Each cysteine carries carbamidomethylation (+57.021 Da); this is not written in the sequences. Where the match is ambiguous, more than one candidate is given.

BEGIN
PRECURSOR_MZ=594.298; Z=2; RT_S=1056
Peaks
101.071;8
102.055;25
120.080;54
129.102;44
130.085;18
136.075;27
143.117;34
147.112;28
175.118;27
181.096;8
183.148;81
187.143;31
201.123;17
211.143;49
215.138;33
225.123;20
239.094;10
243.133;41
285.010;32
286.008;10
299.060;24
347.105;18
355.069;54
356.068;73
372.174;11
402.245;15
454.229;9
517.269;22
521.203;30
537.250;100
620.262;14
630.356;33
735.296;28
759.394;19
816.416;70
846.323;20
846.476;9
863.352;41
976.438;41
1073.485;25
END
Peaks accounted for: 175.12 y1 | 402.25 y3 | 517.27 y4 | 630.36 y5 | 759.39 y6 | 816.42 y7 | 243.13 b2 | 372.17 b3 | 225.12 b2-H2O | 102.06 a1 | 215.14 a2
Proposed sequence: [Formyl]-TLEGEIDNLR
Reliability: 80%
Other candidates: T[Formyl]LEGEIDNLR, 5%
The fragments leave the site open.
Protein's organism: Dictyostelium discoideum; Neutral mass: 1186.581 Da

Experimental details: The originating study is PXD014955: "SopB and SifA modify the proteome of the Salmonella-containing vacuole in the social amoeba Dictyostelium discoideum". The study covers Dictyostelium discoideum and Salmonella enterica subsp. enterica serovar Typhimurium str. 14028S. Vacuole-enriched fractions run on NuPAGE 4-12% gel, each lane cut into 10 slices, reduced, alkylated, in-gel trypsin digestion, C18 desalting; nano-LC (EASY-nLC 1000, 15 cm C18, 30 min gradient) on Q Exactive Plus, DDA top-10 HCD. Peptides were produced with trypsin as the protease. Fragmentation | HCD.